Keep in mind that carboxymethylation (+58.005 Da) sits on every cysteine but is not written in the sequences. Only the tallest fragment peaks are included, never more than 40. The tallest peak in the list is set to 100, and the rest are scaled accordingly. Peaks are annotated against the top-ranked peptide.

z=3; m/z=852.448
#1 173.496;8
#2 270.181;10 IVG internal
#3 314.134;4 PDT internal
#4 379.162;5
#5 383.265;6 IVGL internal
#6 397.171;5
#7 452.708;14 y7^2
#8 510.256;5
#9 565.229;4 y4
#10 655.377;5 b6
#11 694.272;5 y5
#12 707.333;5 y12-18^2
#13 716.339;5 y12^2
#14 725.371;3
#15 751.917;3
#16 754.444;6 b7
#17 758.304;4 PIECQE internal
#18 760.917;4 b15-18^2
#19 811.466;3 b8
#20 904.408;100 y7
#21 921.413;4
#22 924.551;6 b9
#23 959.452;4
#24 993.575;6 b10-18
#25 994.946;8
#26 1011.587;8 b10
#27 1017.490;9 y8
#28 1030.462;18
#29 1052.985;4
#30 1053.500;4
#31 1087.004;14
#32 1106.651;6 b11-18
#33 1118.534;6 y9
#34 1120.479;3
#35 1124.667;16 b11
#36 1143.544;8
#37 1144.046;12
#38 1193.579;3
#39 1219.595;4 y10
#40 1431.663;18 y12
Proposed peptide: VKAENIVGLSLPDTTIPIECQEK (almost certain)
Chemical formula: C111H187N27O39S
Calculated mass: 2554.3200 Da
Matched intensity: 70%
Bond coverage: 12 of 22
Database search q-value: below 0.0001
Neutral mass: 2554.322 Da

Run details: Source species: Sus scrofa. Sample conditions: material: vocal fold; treatment: native (not decellularized). Proteolysis was carried out with trypsin. Instrument of acquisition: Orbitrap Fusion.